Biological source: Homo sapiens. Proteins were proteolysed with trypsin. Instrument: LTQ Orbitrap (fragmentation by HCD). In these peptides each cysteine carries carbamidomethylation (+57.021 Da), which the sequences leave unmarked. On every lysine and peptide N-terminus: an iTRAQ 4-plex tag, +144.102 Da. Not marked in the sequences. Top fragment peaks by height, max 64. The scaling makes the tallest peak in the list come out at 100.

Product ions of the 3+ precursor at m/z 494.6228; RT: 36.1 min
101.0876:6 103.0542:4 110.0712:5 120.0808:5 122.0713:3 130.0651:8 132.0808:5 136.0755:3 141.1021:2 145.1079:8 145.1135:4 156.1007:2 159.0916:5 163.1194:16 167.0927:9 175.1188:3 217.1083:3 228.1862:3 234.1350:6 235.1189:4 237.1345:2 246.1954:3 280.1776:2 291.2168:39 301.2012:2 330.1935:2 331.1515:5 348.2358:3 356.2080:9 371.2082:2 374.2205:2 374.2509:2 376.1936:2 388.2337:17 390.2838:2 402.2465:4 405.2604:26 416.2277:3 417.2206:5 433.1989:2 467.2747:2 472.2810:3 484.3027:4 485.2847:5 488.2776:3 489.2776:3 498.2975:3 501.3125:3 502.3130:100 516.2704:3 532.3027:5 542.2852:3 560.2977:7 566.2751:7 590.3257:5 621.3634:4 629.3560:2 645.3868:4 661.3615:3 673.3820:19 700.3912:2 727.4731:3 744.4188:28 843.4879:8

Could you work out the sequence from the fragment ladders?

Precursor at m/z 494.6228 and 3+, hence neutral mass 1480.847 Da.

y series, reading in from the C-terminus, initial value water plus a proton (19.018):
y1 291.2168: +272.1990 = K(+144.10)
y2 405.2604: +114.0436 = N
y3 502.3130: +97.0526 = P
Interval from the last y ion to the full peptide (MH+): 979.54 = an open gap

The b ions, taken from the N-terminus, build up from a proton (1.007):
b ion 374.2205: +373.2132 = a gap that may be Q + T, after taking off the terminal +144.10 (this step gives no order)
b ion 560.2977: +186.0772 = W
b ion 673.3820: +113.0843 = L/I
b ion 744.4188: +71.0368 = A
b ion 843.4879: +99.0691 = V

From b 843.4879, y 502.3130 and the neutral mass: 137.06 = H

Partial sequence: <gap 373.2132>WLAVHPNK. Any L could be I.

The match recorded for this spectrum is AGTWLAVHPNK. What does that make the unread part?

373.2132: [iTRAQ4plex]-AGT, 373.208 by calculation
Whole peptide: calculated 1480.839 Da, measured 1480.847.

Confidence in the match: 0.99
Matched peaks: 291.2168: y1, 405.2604: y2, 502.3130: y3, 374.2205: b3, 560.2977: b4, 673.3820: b5, 744.4188: b6, 843.4879: b7, 388.2337: y2-NH3, 484.3027: y3-H2O, 485.2847: y3-NH3, 621.3634: y4-H2O, 356.2080: b3-H2O, 542.2852: b4-H2O, 532.3027: a4, 645.3868: a5, 235.1189: internal HP, 237.1345: internal VH, 371.2082: internal WLA, 110.0712: Imm-H, 159.0916: Imm-W